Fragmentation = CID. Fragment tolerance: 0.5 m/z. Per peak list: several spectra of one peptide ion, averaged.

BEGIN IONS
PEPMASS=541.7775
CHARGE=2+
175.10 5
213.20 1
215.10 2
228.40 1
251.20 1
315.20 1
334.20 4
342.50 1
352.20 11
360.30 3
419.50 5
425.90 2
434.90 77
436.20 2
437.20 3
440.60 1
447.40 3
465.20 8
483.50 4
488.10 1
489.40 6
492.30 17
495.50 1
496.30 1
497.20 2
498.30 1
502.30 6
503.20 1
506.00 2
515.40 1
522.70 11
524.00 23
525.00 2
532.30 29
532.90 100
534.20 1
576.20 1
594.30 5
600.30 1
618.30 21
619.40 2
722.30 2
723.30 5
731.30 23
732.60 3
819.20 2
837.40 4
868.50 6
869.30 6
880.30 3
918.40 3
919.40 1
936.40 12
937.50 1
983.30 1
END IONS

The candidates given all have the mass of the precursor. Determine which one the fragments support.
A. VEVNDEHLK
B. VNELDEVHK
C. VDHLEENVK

Best fit: C

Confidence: 0.99
Peak annotations: b3-18 (334.20), b3 (352.20), y3 (360.30), y7(2+) (434.90), a4 (437.20), b4 (465.20), y4 (489.40), y8(2+) (492.30), prec-18(2+) (532.90), b5 (594.30), y5 (618.30), y5 M+1 (619.40), b6 (723.30), y6 (731.30), b7 (837.40), y7 (868.50), b8-18 (918.40), b8 (936.40), b8 M+1 (937.50)